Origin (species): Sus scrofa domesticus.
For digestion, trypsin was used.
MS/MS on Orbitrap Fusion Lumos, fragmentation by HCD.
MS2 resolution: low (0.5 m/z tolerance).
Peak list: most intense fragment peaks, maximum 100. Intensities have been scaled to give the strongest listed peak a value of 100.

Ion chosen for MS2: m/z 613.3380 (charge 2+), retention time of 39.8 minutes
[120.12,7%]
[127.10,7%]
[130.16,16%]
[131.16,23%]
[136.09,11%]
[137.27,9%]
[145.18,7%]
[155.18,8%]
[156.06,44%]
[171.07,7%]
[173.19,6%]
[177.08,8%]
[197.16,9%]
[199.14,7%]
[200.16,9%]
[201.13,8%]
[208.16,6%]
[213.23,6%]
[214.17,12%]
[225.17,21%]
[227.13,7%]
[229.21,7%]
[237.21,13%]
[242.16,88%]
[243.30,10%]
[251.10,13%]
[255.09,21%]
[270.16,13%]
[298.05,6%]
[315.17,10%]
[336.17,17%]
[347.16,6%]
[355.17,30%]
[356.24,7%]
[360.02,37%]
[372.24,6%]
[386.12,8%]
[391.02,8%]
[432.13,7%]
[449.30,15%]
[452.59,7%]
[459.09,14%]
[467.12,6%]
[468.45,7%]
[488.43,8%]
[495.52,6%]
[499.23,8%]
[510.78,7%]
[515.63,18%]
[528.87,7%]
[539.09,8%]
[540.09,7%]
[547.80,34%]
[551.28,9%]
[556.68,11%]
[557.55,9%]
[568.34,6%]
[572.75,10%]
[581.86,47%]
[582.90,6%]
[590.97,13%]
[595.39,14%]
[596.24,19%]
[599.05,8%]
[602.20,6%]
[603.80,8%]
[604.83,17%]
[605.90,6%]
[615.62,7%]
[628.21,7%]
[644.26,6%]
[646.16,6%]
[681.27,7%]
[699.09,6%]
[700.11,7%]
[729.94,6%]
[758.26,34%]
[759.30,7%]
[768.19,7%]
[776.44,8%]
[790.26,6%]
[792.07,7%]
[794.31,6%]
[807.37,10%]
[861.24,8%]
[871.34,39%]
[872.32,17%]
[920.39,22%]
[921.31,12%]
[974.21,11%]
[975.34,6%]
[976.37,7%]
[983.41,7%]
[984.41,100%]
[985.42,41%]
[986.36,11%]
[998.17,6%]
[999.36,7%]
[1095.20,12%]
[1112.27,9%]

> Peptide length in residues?
A total of 10 residues.

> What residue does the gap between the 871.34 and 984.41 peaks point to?
The difference is 113.07, which corresponds to leucine or isoleucine (L/I), residue mass 113.08.

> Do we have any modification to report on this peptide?
Yes, it bears oxidation on M7 and a heavy SILAC label on K10.

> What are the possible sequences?
* IQLINNM(+15.99)LDK(+8.01): 0.99

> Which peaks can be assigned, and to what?
155.18: y1 | 214.17: a2 | 225.17: b2-NH3 | 242.16: b2 | 270.16: y2 | 355.17: b3 | 356.24: b3 iso1 | 547.80: y9-H2O²⁺ | 556.68: y9²⁺ | 644.26: y5 | 758.26: y6 | 759.30: y6 iso1 | 871.34: y7 | 872.32: y7 iso1 | 984.41: y8 | 985.42: y8 iso1

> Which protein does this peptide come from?
Phosphoglycerate kinase 1 (PGK1, Q7SIB7), residues 221 to 230; it is shared, with other genes numbering 4.

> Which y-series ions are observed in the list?
y1, y2, y5, y6, y7, y8 and y9.

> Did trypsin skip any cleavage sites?
No site was missed.